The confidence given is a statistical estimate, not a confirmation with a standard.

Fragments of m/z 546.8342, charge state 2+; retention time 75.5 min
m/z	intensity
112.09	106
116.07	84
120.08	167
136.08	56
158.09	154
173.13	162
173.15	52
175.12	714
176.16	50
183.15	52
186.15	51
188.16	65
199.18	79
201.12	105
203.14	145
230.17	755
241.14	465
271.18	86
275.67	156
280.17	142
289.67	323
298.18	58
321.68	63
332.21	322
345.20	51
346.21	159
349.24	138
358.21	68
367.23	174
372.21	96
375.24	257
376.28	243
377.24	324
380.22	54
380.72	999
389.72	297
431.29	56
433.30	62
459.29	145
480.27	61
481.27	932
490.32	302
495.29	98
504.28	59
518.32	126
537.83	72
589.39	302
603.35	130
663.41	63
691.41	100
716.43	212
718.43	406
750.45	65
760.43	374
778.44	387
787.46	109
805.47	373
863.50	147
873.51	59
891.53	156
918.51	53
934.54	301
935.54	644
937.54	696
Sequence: (+229.16)-FLVESIR (99%)
Modifications: a TMT 6/10/11-plex tag on the N-terminus
Theoretical neutral mass: 1091.6542 Da
Error: -0.3 ppm
Bond coverage: 6 of 6
Measured neutral mass: 1091.654 Da
Order not shown by the fragments: none
Fragment matches: 112.09 R-NH3 immonium, 120.08 F immonium, 158.09 y1-NH3+, 175.12 y1+, 230.17 intact tag, 271.18 y2-NH3+, 349.24 a1+, 358.21 y3-NH3+, 375.24 y3+, 377.24 b1+, 490.32 b2+, 504.28 y4+, 537.83 p-H2O++, 589.39 b3+, 603.35 y5+, 716.43 y6+, 718.43 b4+, 787.46 b5-H2O+, 805.47 b5+

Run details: The origin of the sample is Synechococcus elongatus PCC 7942 = FACHB-805. The proteins had been digested by trypsin. Measured on Orbitrap Fusion Lumos (HCD).